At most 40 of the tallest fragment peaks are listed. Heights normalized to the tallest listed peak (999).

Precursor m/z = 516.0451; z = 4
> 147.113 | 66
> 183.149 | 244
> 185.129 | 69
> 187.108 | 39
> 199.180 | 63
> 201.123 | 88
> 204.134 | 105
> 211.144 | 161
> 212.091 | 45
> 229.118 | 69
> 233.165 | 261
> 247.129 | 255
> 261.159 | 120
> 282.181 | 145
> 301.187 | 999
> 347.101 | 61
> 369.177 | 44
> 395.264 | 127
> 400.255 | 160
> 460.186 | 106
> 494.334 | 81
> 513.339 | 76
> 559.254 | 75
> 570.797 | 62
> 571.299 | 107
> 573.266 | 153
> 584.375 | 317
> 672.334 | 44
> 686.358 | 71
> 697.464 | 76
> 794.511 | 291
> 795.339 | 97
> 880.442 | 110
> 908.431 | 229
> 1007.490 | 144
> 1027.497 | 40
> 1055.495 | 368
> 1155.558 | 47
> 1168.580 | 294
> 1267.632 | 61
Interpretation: IFGPEMHVSGIVPLALVPGK
P(correct): 99%
Elemental formula: C97H157N23O24S
Mass error: +1.0 ppm
Matched intensity: 68%
Protein: ATP citrate synthase (acl2, A0A8S8ZNP2)
Protein positions: 457-476
Protein's organism: Sordaria macrospora
Fragment ions: 147.113 = y1; 204.134 = y2; 301.187 = y3; 400.255 = y4; 513.339 = y5; 584.375 = y6; 697.464 = y7; 794.511 = y8; 261.159 = b2; 1055.495 = b10; 1168.580 = b11; 187.108 = y2-NH3; 233.165 = a2; 1027.497 = a10; 183.149 = PL-CO internal; 185.129 = LA internal; 211.144 = PL internal; 282.181 = PLA internal; 395.264 = PLAL internal; 494.334 = PLALV internal

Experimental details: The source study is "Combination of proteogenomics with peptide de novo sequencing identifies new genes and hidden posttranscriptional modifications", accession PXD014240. The sample originates from Sordaria macrospora. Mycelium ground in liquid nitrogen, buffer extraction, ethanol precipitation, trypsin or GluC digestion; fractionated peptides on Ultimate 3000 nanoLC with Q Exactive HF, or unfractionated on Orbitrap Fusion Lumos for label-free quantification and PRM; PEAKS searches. Sample details: strain: R19027 (wild type); genotype: wild type; genome: PRJNA391581; material: mycelium; time: 7 days; medium: BMM liquid medium; method: trypsin digestion, pH 8. The protein sample was treated with trypsin for digestion.